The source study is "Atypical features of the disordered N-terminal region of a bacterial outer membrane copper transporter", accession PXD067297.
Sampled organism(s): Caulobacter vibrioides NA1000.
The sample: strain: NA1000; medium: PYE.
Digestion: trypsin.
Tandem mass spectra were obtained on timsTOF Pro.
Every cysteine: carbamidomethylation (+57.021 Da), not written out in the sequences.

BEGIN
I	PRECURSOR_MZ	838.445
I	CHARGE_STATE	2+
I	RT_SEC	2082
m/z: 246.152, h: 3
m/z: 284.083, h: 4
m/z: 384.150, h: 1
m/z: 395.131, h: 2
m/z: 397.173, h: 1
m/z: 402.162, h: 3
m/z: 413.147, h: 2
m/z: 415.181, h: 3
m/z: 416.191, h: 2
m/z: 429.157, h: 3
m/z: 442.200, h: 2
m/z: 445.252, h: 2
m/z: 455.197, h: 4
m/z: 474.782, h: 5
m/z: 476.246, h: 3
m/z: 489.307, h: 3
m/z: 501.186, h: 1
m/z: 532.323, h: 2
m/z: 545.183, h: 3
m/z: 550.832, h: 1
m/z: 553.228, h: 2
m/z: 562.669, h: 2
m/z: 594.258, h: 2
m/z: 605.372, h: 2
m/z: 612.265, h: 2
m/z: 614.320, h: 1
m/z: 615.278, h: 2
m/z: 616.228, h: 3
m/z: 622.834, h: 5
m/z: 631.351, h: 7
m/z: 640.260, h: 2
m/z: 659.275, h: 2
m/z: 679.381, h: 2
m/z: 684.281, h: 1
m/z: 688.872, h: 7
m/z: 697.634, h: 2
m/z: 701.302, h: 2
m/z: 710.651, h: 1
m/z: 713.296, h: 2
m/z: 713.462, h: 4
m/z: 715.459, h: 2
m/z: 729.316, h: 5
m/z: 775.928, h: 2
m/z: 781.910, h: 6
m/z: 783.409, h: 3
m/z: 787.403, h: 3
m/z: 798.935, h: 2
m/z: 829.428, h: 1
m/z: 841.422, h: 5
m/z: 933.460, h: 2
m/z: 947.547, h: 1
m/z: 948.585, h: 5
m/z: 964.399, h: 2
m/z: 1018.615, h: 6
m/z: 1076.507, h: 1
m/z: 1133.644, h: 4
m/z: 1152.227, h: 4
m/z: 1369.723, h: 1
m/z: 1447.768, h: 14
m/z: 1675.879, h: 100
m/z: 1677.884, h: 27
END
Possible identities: {"LDADGADAPHLIQLAR": "99%"}
PTMs: none
Elemental formula: C72H118N22O24
Monoisotopic mass: 1674.8689 Da
Explained intensity: 56%
From protein: precorrin-2 dehydrogenase (CCNA_00024, A0A0H3C2J6)
Protein positions: 246-261
Protein's organism: Caulobacter vibrioides
Observed mass: 1674.875 Da
Annotated peaks:
- y2, 246.152
- b4-18, 397.173
- b4, 415.181
- y12-17^2, 622.834
- y12^2, 631.351
- b7-18, 640.260
- y13^2, 688.872
- y6, 713.462
- b8, 729.316
- y15^2, 781.910
- parent-18^2, 829.428
- y9, 1018.615
- b11, 1076.507
- y10, 1133.644
- y14, 1447.768
- parent, 1675.879